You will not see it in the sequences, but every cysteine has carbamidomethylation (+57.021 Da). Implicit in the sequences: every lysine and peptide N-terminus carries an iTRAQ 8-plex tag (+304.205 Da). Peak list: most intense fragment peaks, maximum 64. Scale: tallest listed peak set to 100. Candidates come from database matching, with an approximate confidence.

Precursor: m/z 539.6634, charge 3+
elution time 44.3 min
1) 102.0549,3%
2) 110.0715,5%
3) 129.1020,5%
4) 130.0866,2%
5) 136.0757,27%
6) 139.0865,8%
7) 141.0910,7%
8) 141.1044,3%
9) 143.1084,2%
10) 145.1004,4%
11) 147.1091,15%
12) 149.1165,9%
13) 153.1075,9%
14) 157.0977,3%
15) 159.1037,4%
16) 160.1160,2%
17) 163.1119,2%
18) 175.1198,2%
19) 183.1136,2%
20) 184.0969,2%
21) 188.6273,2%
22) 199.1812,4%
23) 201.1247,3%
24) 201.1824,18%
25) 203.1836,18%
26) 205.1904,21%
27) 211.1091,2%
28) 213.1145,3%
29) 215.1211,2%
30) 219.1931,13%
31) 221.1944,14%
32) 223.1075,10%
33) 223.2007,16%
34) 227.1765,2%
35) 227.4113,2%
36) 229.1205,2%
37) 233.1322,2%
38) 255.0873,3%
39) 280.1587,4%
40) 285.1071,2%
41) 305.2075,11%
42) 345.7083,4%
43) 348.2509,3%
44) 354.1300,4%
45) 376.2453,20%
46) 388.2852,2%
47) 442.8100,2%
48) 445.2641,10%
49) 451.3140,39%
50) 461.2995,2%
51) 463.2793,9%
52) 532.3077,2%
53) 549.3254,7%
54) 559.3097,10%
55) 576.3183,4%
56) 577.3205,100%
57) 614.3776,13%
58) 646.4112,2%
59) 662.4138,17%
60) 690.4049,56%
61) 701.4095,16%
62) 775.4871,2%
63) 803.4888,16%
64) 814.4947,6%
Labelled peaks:
* 451.3140 = y1
* 614.3776 = y2
* 701.4095 = y3
* 814.4947 = y4
* 376.2453 = b1
* 463.2793 = b2
* 577.3205 = b3
* 690.4049 = b4
* 803.4888 = b5
* 445.2641 = b2-18
* 559.3097 = b3-18
* 348.2509 = a1
* 549.3254 = a3
* 662.4138 = a4
* 199.1812 = int(LL-28)
* 227.1765 = int(LL)
* 136.0757 = imm. Y
Top hit: ASNLLLSYK
Chance of being right: 0.99
PTMs: only the fixed ones
Molecular formula: C60[13C]14H125N17[15N]2O20
Calculated monoisotopic mass: 1615.9759 Da
Mass error: -4.6 ppm
Matched intensity: 57%
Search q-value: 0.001
Measured neutral mass: 1615.968 Da
Stretches of unproven order: none

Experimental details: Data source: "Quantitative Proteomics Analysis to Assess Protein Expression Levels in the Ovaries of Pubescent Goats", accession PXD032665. Sample organism: Capra hircus. Experimental condition: strain: Anhui white goat; material: ovary; itraq mix: prepubertal and pubertal ovaries. Digestion: trypsin. Acquired on Q Exactive HF.